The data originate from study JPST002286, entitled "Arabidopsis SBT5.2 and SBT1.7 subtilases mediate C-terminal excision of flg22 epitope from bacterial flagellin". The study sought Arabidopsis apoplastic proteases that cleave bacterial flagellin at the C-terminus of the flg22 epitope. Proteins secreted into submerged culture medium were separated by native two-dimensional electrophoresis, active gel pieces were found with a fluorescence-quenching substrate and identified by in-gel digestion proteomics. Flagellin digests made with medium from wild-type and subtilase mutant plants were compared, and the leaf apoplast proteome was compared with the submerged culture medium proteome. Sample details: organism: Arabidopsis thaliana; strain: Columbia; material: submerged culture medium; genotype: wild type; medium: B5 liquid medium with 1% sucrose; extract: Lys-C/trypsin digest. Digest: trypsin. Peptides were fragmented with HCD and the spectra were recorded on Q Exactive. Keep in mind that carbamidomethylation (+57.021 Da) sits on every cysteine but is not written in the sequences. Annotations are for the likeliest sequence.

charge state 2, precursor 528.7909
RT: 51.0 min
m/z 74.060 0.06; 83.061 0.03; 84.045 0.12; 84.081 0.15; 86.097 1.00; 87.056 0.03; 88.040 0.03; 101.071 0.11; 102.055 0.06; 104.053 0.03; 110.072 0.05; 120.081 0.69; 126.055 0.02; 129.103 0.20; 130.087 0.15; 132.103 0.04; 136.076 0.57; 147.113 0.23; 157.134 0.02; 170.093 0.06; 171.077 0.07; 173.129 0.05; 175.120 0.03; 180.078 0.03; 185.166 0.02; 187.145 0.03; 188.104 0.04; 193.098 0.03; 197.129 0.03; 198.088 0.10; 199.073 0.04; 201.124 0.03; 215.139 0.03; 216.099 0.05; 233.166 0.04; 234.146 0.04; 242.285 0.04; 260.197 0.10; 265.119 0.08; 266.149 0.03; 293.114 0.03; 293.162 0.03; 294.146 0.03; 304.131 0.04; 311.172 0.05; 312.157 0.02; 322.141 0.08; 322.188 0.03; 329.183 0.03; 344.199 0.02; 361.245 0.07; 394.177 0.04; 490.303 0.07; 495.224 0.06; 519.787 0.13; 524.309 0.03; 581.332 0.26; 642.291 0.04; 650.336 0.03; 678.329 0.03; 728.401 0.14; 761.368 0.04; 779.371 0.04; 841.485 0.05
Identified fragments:
y(1)+ +K 147.113
y(2)+ +L 260.197
y(3)+ +T 361.245
y(4)+ +Y 524.309
y(5)+ +G 581.332
y(6)+ +F 728.401
y(7)+ +L 841.485
b(2)+ +QS 216.099
b(3)+ +L 329.183
y(1)-H2O+ 129.103
y(1)-NH3+ 130.087
b(2)-H2O+ 198.088
b(2)-NH3+ 199.073
b(3)-H2O+ 311.172
b(3)-NH3+ 312.157
b(6)-H2O+ 678.329
b(7)-H2O+ 779.371
a(1)+ 101.071
a(2)+ 188.104
p-H2O++ 519.787
int. SL-CO 173.129
int. TL-CO 187.145
int. TL-H2O 197.129
int. SL 201.124
int. TL 215.139
int. YT 265.119
int. GYT-H2O 304.131
int. GYT 322.141
immonium T 74.060
immonium Q-NH3 84.045
immonium K-NH3 84.081
immonium L/I 86.097
immonium F 120.081
immonium Y 136.076
Rank 1: QSLFGYTLK
Confidence in the match: 0.99
Calculated mass: 1055.5651 Da
Error: +2.0 ppm
Intensity explained: 81%
Order not shown by the fragments: Q1-S2